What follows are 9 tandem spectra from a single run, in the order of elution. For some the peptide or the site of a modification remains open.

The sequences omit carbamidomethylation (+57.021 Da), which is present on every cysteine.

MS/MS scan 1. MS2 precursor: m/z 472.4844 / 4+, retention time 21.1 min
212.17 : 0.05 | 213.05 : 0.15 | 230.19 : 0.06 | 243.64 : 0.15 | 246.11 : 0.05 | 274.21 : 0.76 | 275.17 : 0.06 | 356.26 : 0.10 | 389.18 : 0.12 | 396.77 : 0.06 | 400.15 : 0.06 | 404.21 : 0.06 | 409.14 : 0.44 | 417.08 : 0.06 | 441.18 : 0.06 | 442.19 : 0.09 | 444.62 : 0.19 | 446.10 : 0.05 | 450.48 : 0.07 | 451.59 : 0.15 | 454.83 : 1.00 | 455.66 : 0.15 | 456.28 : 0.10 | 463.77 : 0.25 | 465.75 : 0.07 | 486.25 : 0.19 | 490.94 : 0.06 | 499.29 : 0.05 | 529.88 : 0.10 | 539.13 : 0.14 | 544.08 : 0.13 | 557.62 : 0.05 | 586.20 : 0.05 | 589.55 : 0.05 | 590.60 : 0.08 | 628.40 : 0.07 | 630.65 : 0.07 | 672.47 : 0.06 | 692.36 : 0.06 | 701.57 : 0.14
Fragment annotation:
274.21	y2
389.18	y3
486.25	y4
243.64	y4²⁺
672.47	y6
463.77	y12³⁺
400.15	b3
499.29	b4
628.40	b5
544.08	b9²⁺
701.57	b12²⁺
Candidate: RDQVEAHLHEDAPDVR (prob. 99%)
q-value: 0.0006
Order taken from the database: R1-Q3, A6-H9, D11-A12, V15-R16

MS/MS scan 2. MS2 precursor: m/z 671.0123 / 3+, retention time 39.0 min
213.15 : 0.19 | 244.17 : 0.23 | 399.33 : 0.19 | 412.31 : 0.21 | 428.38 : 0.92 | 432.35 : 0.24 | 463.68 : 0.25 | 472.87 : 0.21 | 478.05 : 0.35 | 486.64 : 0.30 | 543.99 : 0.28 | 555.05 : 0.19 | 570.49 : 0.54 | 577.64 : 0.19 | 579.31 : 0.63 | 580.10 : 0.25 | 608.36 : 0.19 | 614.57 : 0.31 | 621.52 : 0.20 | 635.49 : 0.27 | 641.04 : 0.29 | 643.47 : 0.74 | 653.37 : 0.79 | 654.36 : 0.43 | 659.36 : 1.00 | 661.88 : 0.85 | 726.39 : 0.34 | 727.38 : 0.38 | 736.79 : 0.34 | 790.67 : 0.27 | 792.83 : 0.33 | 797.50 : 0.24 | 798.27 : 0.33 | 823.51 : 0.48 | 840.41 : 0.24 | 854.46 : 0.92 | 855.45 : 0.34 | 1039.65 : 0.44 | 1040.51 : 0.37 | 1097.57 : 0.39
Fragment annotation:
432.35	y4
579.31	y5
726.39	y6
797.50	y7
399.33	y7²⁺
854.46	y8
463.68	y9²⁺
1039.65	y10
635.49	b6
486.64	b9²⁺
543.99	b10²⁺
643.47	b13²⁺
790.67	b15²⁺
840.41	b16²⁺ or y16-H2O²⁺
855.45	y8 13C
Candidate: ELAHLAHTVNAGAFM(+15.99)VGTR (prob. 99%)
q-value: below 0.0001
Order taken from the database: E1-A6, H7-V9, V16-R19

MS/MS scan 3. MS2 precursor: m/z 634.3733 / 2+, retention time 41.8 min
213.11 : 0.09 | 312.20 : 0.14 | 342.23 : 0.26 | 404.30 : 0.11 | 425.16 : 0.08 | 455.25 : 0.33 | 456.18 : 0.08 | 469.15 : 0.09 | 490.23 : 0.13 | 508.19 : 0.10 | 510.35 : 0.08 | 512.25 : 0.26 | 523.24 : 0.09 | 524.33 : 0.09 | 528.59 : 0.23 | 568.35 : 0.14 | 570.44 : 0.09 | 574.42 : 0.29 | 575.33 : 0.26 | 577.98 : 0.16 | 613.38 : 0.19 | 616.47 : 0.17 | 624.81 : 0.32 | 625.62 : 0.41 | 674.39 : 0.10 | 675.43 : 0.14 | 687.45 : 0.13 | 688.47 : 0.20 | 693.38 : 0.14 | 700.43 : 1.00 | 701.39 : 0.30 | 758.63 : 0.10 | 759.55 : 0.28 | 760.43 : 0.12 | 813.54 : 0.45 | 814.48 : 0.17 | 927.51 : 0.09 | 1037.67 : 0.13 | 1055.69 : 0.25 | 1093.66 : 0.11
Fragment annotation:
312.20	y2
425.16	y3
512.25	y4
613.38	y5
700.43	y6
813.54	y7
1055.69	y9
528.59	y9²⁺
577.98	y10²⁺
213.11	b2
342.23	b3
455.25	b4
568.35	b5
1093.66	b10
1037.67	y9-H2O
625.62	prec-H2O²⁺
456.18	b4 13C
701.39	y6 13C
814.48	y7 13C
Candidate: IVELLSTSLHR (prob. 99%)
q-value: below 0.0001
Order taken from the database: none

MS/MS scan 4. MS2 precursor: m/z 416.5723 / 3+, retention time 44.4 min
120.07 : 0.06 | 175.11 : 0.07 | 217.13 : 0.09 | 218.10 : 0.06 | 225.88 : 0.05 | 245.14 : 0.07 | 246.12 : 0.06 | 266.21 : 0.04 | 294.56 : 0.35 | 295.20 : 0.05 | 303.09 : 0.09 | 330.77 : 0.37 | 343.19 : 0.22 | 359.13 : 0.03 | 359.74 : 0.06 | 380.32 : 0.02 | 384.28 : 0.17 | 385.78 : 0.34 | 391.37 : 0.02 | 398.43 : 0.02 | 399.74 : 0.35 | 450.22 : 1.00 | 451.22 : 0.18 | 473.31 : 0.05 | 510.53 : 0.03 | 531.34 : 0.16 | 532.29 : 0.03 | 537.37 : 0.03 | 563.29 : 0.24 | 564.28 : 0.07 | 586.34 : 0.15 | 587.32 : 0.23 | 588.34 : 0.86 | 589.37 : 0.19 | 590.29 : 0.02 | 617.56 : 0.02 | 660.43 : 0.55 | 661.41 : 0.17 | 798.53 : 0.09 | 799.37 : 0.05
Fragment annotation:
175.11	y1
303.09	y2
450.22	y3
225.88	y3²⁺
563.29	y4
660.43	y5
330.77	y5²⁺
359.13	y6²⁺
384.28	b3
531.34	b4
266.21	b4²⁺
588.34	b5
294.56	b5²⁺
343.19	b6²⁺
798.53	b7
399.74	b7²⁺
473.31	b8²⁺
120.07	immonium F
451.22	y3 13C
532.29	b4 13C
564.28	y4 13C
589.37	b5 13C
661.41	y5 13C
799.37	b7 13C
Candidate: RINFGPIFQR (prob. 99%)
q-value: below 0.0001
Order taken from the database: R1-N3

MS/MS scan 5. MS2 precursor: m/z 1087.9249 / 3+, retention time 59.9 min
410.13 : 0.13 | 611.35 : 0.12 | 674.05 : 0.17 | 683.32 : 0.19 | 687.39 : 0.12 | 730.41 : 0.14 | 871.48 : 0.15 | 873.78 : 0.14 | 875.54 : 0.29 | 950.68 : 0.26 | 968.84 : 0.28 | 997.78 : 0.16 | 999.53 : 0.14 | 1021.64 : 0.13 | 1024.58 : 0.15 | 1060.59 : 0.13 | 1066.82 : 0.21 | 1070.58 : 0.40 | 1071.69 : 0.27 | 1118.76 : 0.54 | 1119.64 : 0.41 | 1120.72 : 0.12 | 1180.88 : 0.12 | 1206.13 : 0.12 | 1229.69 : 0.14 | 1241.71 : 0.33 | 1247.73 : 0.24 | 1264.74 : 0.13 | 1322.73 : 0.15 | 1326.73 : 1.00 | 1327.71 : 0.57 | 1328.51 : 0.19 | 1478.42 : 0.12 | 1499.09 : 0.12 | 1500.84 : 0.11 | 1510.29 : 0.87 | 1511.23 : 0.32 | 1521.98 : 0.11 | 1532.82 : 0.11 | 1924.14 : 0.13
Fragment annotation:
683.32	y6
950.68	y9
1021.64	y10
1118.76	y11
1247.73	y12
674.05	y13²⁺
730.41	y14²⁺
871.48	y17²⁺
1326.73	y28²⁺
611.35	b5
1024.58	b10
1322.73	b14
968.84	b30³⁺
1510.29	b31²⁺
1229.69	y12-H2O
1500.84	b31-H2O²⁺
Candidate: M(+15.99)KTFSGLGVSAGIGQAPALLVEPAPGLPARDPK (prob. 90%)
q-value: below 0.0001
Order taken from the database: M1-S5, G6-S10, A11-G14, Q15-A16, P17-L19, P25-L27, P28-R30, P32-K33

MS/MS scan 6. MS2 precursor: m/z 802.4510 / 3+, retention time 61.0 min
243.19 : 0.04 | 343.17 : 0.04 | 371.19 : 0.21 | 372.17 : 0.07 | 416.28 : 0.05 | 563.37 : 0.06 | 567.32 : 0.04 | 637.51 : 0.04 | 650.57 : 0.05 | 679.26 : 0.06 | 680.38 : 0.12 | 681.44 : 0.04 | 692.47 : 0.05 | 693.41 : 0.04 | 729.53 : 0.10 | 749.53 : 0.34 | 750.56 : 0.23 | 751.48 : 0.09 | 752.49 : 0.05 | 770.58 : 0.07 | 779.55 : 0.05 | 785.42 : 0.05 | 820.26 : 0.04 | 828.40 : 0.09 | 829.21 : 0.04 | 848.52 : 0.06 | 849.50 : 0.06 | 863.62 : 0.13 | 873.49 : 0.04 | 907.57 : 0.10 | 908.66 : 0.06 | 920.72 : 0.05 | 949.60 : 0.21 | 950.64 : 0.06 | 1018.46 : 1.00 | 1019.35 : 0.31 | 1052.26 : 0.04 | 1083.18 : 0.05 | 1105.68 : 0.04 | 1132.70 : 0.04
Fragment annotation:
416.28	y4
563.37	y5
749.53	y7
848.52	y8
949.60	y9
1105.68	y11
637.51	y13²⁺
828.40	y16²⁺
863.62	y17²⁺
1018.46	y20²⁺
371.19	b4
567.32	b6
680.38	b7
907.57	b9
1132.70	b11
779.55	b16²⁺
1052.26	b21²⁺
770.58	b16-H2O²⁺
372.17	b4 13C
681.44	b7 13C
908.66	b9 13C
950.64	y9 13C
Candidate: AGLEPVLARPQPAGVTVGEFIGAR (prob. 99%)
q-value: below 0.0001
Order taken from the database: A1-E4, P5-V6, P10-Q11, P12-A13, G14-V15, G18-E19, G22-R24

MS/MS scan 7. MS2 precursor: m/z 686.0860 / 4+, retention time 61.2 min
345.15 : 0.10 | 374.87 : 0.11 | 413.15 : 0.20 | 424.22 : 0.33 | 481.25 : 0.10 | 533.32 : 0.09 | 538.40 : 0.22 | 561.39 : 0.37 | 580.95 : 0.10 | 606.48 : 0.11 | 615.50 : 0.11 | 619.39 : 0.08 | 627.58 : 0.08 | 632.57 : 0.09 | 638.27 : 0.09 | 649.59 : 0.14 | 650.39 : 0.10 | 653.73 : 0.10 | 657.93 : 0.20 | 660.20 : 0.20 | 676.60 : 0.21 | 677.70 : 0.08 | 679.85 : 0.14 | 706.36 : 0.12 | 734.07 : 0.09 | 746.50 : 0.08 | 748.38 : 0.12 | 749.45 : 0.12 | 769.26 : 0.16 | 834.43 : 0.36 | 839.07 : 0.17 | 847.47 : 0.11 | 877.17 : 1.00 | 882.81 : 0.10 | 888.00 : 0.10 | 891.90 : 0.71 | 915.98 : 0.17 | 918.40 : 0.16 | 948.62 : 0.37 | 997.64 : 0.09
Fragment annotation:
345.15	y3
561.39	y5
918.40	y8
533.32	y9²⁺
734.07	y12²⁺
769.26	y13²⁺
632.57	y16³⁺
997.64	y17²⁺
877.17	y23³⁺
413.15	b4
748.38	b7
374.87	b7²⁺
847.47	b8
424.22	b8²⁺
538.40	b10²⁺
638.27	b12²⁺
839.07	b15²⁺
Candidate: IPSDVHVVLDEAYTHFNQDTDAVR (prob. 99%)
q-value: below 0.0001
Order taken from the database: P2-D4, V5-V7, L9-D10, Y13-H15, N17-D19, T20-D21, A22-R24

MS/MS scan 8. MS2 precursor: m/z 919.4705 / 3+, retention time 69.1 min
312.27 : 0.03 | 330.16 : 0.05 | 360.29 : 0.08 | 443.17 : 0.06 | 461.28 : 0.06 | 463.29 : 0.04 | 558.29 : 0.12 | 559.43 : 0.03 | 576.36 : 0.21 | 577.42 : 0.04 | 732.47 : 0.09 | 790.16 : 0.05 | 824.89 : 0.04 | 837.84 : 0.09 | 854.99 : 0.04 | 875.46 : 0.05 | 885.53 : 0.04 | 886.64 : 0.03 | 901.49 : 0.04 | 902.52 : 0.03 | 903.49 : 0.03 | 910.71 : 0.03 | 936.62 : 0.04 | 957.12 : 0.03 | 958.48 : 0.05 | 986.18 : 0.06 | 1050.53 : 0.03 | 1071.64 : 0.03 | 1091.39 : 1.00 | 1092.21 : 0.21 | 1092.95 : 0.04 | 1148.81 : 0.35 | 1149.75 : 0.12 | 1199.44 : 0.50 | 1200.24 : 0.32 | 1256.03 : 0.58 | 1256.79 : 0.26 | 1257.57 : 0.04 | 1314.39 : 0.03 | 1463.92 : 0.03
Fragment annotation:
936.62	y18²⁺
986.18	y19²⁺
1091.39	y21²⁺
1148.81	y22²⁺
1199.44	y23²⁺
1256.03	y24²⁺
837.84	y24³⁺
360.29	b3
461.28	b4
576.36	b5
885.53	b8
330.16	y4-H2O
558.29	b5-H2O
559.43	b5-H2O 13C
577.42	b5 13C
Candidate: FVITDPLVNELTLDHDSVEVTASGGK (prob. 60%); other (prob. 40%)

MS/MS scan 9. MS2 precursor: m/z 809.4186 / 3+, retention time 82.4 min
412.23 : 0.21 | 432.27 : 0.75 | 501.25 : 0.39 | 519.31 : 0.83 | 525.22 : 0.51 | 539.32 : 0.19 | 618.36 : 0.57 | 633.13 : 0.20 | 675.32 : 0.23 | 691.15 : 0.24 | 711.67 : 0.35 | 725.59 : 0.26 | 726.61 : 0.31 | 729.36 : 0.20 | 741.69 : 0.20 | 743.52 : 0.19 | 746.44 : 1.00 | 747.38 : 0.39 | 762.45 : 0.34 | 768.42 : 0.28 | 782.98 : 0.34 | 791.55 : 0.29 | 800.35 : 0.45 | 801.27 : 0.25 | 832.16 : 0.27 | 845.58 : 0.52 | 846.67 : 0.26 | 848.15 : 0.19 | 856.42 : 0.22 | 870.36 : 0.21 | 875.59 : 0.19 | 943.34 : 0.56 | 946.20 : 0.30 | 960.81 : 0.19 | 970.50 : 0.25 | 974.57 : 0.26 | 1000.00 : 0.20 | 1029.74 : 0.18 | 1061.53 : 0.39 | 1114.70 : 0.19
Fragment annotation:
432.27	y4
519.31	y5
618.36	y6
746.44	y7
845.58	y8
1029.74	y10
943.34	y18²⁺
1000.00	y19²⁺
791.55	b15²⁺
729.36	y7-NH3
412.23	b4-NH3
525.22	b5-NH3
856.42	b8-H2O
970.50	b9-NH3
832.16	b16-H2O²⁺
747.38	y7 13C
846.67	y8 13C
Candidate: QADNLFANLSAHDALVQVSGSLR (prob. 90%)
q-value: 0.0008
Order taken from the database: Q1-N4, F6-D13, A14-L15, G20-R23

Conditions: organism=Cutibacterium granulosum DSM 20700. Digestion enzyme: trypsin. Instrument = Orbitrap Fusion Lumos; fragmentation = CID. Fragment tolerance: 0.5 m/z.